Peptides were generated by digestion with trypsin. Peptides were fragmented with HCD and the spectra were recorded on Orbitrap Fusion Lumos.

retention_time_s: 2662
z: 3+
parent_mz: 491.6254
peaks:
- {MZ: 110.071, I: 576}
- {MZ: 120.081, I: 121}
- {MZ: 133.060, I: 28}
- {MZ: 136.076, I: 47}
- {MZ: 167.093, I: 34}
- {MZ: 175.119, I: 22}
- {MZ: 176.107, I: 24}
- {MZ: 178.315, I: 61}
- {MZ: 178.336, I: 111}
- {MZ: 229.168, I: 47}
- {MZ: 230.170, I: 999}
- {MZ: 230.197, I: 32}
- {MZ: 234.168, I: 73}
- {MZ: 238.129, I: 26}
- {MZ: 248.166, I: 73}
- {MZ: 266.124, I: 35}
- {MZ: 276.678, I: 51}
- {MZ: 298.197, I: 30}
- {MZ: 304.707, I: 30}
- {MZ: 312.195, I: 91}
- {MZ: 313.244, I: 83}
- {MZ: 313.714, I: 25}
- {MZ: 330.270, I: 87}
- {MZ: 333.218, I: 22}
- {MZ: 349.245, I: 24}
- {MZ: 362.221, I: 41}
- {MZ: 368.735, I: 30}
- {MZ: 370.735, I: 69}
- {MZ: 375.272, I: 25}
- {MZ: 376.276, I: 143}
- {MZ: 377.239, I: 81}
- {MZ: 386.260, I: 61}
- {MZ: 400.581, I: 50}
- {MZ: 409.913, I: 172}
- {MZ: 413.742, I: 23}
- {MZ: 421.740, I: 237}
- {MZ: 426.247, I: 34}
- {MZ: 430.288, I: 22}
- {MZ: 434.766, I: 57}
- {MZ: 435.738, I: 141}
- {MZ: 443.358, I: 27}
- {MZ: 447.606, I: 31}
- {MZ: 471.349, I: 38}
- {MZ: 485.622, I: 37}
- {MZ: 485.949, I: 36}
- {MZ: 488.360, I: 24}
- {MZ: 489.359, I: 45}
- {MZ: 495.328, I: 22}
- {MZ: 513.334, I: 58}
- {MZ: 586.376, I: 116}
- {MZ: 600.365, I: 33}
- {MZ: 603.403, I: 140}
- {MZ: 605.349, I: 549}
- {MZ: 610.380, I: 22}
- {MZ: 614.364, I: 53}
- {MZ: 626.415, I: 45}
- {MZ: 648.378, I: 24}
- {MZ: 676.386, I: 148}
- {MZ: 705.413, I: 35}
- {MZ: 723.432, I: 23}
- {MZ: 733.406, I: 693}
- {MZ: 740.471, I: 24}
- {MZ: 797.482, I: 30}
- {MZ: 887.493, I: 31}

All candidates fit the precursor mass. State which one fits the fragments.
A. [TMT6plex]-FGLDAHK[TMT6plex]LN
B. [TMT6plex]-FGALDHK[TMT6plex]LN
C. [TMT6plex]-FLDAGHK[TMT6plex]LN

[TMT6plex]-FLDAGHK[TMT6plex]LN, labeled C.

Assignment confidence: 0.99
What each peak is:
| m/z | ion |
|---|---|
| 133.060 | y1 |
| 603.403 | y3 |
| 740.471 | y4 |
| 370.735 | y4++ |
| 797.482 | y5 |
| 434.766 | y6++ |
| 377.239 | b1 |
| 605.349 | b3 |
| 676.386 | b4 |
| 733.406 | b5 |
| 435.738 | b6++ |
| 614.364 | b7++ |
| 586.376 | y3-NH3 |
| 723.432 | y4-NH3 |
| 362.221 | y4-NH3++ |
| 426.247 | y6-NH3++ |
| 349.245 | a1 |
| 705.413 | a5 |
| 485.622 | precursor-H2O+++ |
| 485.949 | precursor-NH3+++ |
| 266.124 | AGH internal |
| 443.358 | K[TMT6plex]L-CO internal |
| 471.349 | K[TMT6plex]L internal |
| 495.328 | HK[TMT6plex] internal |
| 110.071 | imm H |
| 120.081 | imm F |
| 230.170 | intact tag |